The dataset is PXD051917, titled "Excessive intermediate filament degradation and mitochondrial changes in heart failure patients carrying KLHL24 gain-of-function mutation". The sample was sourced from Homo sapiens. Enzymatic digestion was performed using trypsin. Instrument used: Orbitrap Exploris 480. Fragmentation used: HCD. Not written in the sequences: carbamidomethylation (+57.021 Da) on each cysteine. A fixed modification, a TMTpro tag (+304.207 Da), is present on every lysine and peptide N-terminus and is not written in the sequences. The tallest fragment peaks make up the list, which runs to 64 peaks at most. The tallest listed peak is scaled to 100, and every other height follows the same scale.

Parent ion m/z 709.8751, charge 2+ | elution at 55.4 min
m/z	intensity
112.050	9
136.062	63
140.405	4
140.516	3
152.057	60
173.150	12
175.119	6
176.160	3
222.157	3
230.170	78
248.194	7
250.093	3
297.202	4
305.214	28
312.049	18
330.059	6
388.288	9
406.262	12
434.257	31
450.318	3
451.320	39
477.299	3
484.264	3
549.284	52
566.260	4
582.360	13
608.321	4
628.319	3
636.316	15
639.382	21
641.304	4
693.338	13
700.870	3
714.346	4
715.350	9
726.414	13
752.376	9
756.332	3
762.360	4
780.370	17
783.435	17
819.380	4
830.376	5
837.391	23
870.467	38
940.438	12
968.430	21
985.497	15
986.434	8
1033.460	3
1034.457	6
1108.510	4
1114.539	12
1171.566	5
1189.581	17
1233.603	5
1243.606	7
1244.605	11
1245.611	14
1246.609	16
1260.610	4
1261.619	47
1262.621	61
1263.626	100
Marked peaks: y1 451.320; y2 582.360; y3 639.382; y4 726.414; y5 783.435; y6 870.467; y7 985.497; b1 434.257; b2 549.284; b3 636.316; b4 693.338; b5 780.370; b6 837.391; b7 968.430; b5-H2O 762.360; b6-H2O 819.380; a1 406.262; a3 608.321; a5 752.376; a7 940.438; precursor-H2O^2 700.870; whole tag 305.214
What it could be:
* EDSGSGMK - 0.99
Chemical formula: C46[13C]14H101N11[15N]4O21S
Calculated mass: 1417.7368 Da
Precursor mass error: -0.8 ppm
Share of listed intensity explained: 38%
Protein match: Translation initiation factor eIF2B subunit delta (EIF2B4, Q9UI10)
Protein positions: 10-17
Taxon: Homo sapiens
Neutral mass: 1417.736 Da
Order not fixed by the main ion series: none